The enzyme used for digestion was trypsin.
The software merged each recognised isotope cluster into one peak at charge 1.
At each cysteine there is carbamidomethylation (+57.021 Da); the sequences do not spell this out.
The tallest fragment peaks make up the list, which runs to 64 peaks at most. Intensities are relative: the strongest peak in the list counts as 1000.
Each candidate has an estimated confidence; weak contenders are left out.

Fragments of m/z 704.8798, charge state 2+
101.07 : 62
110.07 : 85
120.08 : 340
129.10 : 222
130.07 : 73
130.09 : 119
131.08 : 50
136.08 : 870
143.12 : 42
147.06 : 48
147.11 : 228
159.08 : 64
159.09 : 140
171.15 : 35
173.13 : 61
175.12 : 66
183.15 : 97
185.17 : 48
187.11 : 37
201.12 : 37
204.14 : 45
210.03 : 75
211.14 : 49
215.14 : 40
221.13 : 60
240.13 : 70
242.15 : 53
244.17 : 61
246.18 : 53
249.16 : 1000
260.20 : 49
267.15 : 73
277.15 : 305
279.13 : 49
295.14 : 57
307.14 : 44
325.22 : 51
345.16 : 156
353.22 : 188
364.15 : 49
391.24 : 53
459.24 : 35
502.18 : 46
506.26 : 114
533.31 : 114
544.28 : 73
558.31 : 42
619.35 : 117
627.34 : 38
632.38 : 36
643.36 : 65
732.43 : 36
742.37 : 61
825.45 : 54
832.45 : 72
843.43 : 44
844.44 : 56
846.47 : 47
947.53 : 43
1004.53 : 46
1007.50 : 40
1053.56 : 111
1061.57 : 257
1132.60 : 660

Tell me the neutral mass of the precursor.
The calculation (m/z − 1.00728) × 2 returns 1407.745 Da.

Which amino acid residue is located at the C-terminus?
Residue: lysine (K).

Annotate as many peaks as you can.
129.10 y1-H2O, 130.09 y1-NH3, 131.08 int. GT-CO, 136.08 imm(Y), 147.11 y1, 159.08 int. GT, 242.15 int. IAG, 249.16 a2, 277.15 b2, 391.24 y3, 506.26 y4, 619.35 y5, 732.43 y6, 846.47 y7, 947.53 y8, 1004.53 y9, 1061.57 y10, 1132.60 y11

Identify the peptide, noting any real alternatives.
YIAGGTNLLDLMK (0.99)

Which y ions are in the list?
y1, y3, y4, y5, y6, y7, y8, y9, y10 and y11.

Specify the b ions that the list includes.
b2.